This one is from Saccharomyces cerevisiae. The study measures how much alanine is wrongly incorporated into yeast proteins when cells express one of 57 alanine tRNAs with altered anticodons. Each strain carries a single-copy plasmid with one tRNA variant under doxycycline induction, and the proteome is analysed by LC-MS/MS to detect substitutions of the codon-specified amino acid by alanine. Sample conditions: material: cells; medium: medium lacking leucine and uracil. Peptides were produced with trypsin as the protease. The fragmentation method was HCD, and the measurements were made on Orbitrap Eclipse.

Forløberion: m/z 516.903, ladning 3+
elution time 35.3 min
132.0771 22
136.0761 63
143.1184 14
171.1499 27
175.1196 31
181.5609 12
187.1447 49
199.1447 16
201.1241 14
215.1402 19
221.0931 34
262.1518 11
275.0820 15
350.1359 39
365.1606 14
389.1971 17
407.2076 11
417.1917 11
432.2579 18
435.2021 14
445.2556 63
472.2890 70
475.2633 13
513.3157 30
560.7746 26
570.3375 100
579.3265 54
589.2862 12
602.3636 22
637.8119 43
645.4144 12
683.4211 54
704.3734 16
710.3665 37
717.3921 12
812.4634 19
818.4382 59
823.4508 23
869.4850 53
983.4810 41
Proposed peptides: {"NC[+57.0215]PGHC[+57.0215]LMFK[+42.0106]SR": 0.99}
Elemental formula: C64H101N21O18S3; Explained intensity: 27%; Bonds covered: 10 of 11; Source protein: Threonine--tRNA ligase, cytoplasmic (THS1, P04801); Location: 419-430; Species: Saccharomyces cerevisiae; Measured neutral mass: 1547.687 Da
Labelled peaks: 579.33 [y4], 637.81 [y10++], 983.48 [y7], 710.37 [y5], 175.12 [y1], 560.77 [y8++], 823.45 [y6], 432.26 [y3], 275.08 [b2], 143.12 [K(ac) immonium], 589.29 [y9++], 262.15 [y2]